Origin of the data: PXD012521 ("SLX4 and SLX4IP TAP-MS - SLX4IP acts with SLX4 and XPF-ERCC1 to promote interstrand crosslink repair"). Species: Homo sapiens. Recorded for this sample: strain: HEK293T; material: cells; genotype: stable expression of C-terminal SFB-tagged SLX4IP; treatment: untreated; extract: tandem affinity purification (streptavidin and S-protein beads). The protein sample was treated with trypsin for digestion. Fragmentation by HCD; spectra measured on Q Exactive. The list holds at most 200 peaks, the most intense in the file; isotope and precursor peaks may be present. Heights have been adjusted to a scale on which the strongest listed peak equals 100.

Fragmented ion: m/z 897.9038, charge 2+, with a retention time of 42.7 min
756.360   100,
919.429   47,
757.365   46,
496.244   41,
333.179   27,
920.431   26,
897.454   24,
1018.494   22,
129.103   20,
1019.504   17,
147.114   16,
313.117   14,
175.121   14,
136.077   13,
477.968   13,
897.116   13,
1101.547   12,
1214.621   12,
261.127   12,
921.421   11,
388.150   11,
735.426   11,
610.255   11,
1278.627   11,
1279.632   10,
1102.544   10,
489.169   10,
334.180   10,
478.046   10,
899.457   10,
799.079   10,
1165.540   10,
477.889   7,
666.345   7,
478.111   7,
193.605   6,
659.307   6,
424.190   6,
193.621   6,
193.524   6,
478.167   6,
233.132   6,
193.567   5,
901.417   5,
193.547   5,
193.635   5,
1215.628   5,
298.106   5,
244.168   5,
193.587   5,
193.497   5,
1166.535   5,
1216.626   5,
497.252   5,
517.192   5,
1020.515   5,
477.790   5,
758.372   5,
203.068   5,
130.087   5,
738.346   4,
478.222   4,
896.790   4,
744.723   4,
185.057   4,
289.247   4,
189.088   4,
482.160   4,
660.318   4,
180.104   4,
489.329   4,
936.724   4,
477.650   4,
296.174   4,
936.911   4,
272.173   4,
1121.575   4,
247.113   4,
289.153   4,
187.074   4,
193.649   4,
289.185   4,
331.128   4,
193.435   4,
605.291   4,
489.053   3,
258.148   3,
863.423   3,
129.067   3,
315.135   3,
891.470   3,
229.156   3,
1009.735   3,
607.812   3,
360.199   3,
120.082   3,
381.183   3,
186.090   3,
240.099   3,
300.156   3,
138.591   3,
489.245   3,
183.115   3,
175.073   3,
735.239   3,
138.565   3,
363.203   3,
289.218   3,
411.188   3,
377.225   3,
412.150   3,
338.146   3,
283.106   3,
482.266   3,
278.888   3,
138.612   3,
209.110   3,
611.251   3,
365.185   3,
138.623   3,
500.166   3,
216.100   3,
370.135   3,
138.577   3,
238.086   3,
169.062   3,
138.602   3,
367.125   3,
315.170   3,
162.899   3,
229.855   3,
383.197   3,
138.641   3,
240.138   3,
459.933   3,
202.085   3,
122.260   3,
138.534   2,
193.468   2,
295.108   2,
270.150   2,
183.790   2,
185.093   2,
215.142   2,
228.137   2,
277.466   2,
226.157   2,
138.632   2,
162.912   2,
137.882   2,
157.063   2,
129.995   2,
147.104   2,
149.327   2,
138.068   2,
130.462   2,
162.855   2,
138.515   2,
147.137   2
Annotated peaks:
ion	m/z
y1 +K	147.114
y3 +GE	333.179
y4 +Y	496.244
y5 +Y	659.307
y6 +P	756.360
y7 +Y	919.429
y8 +V	1018.494
y9 +M[+15.9949]	1165.540
y10 +L	1278.627
b2 +DS	203.068
b3 +Q	331.128
b4 +G	388.150
b5 +E	517.192
y1-H2O	129.103
y1-NH3	130.087
y2-H2O	258.148
y3-H2O	315.170
y6-H2O	738.346
y7-H2O	901.417
y10-CH4SO	1214.621
b2-H2O	185.057
b3-H2O	313.117
b4-H2O	370.135
b5-NH3	500.166
a2	175.073
internal-GE-H2O	169.062
internal-QG	186.090
internal-GE	187.074
internal-SQ	216.100
internal-LM[+15.9949]-CO	233.132
internal-M[+15.9949]V	247.113
internal-LM[+15.9949]	261.127
internal-GEL	300.156
internal-QGE	315.135
internal-LM[+15.9949]V	360.199
internal-YPY	424.190
internal-ELM[+15.9949]V	489.245
internal-PYYGE	610.255
imm. Y	136.077
y3+i	334.180
y4+i	497.252
y6+i	757.365
y6+2i	758.372
y7+i	920.431
y8+i	1019.504
y8+2i	1020.515
y9+i	1166.535
y10-CH4SO+i	1215.628
y10-CH4SO+2i	1216.626
y10+i	1279.632
Possible peptides:
1. DSQGELM[+15.9949]VYPYYGEK (secure)
Elemental formula: C80H115N17O28S
Matched intensity: 56%
Bonds covered: 12 of 14
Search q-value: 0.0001
Source protein: Neurogenic locus notch homolog protein 2 (NOTCH2, Q04721)
Species: Homo sapiens
Measured neutral mass: 1793.793 Da
Order not fixed by the main ion series: D1-S2, G13-E14